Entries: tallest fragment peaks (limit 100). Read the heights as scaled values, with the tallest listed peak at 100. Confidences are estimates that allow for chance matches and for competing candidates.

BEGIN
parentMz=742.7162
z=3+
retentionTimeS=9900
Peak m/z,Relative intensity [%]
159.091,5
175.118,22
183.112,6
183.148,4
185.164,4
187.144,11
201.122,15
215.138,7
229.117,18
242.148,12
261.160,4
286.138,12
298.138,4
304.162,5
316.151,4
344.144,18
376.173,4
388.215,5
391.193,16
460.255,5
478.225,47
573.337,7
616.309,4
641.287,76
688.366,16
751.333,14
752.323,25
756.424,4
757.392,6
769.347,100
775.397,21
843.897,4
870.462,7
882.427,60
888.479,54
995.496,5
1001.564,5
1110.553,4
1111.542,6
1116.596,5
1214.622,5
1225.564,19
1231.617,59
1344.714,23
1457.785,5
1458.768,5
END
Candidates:
- KPYALDSLLDDLLQYSSER	high
Modifications: none; Intensity explained: 89%; Backbone bonds with an ion: 15 of 18; Protein: tRNA (guanine(10)-N(2))-methyltransferase (TRM11, Q12463); Precursor neutral mass: 2225.127 Da; Order taken from the database: K1-A4
Identified fragments: y6+ 769.35; y5+ 641.29; y7+ 882.43; b11+ 1231.62; b8+ 888.48; y4+ 478.23; y6-NH3+ 752.32; b12+ 1344.71; y1+ 175.12; b7+ 775.40; y10+ 1225.56; internal LDD 344.14; internal LD 229.12; y3+ 391.19; b6+ 688.37; internal SL 201.12; y6-H2O+ 751.33; internal LQ 242.15; b8-H2O+ 870.46; b5+ 573.34; b7-H2O+ 757.39; internal SL-H2O 183.11; y2+ 304.16; b9+ 1001.56; b10+ 1116.60; b13+ 1457.79; b4+ 460.26; y6-H2O++ 376.17; b11++ 616.31; y9+ 1110.55; internal LDS 316.15; internal LDS-H2O 298.14

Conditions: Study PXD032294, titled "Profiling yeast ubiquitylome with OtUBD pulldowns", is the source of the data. The sample material stems from Saccharomyces cerevisiae. Sample details: material: whole cell lysate, affinity pulldown eluate; medium: YPD; time: mid-exponential phase. The protein sample was treated with trypsin for digestion. The instrument was Q Exactive.